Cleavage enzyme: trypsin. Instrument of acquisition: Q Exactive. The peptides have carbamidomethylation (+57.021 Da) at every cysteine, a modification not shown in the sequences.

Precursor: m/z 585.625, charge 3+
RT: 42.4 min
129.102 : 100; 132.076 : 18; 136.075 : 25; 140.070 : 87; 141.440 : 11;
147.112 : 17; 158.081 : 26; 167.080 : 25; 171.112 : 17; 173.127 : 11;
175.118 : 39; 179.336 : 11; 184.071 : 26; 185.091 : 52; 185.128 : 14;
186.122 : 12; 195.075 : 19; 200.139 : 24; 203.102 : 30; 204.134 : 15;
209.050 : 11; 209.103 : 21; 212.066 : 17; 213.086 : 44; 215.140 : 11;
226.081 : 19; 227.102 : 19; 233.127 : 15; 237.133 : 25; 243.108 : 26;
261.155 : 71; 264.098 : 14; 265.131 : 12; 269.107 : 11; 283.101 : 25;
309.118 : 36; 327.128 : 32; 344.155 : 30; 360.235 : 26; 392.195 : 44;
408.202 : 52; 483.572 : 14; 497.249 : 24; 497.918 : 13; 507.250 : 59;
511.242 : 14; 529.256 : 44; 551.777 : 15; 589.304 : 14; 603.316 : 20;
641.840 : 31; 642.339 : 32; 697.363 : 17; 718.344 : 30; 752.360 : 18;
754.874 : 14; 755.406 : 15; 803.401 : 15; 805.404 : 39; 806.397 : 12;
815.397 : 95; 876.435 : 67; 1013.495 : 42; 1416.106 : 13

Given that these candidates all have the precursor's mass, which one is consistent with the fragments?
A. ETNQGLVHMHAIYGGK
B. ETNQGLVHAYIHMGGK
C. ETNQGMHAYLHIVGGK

B fits best. The counts of b and y ions that match are 7 for A, 12 for B and 4 for C.

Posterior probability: 99%
Annotation: 147.112: y1, 204.134: y2, 261.155: y3, 392.195: y4, 529.256: y5, 265.131: y5²⁺, 642.339: y6, 805.404: y7, 876.435: y8, 1013.495: y9, 507.250: y9²⁺, 641.840: y12²⁺, 129.102: y1-H2O, 186.122: y2-H2O, 697.363: y13-NH3²⁺, 213.086: b2-H2O, 327.128: b3-H2O, 203.102: a2, 344.155: int. TNQ, 136.075: Y immonium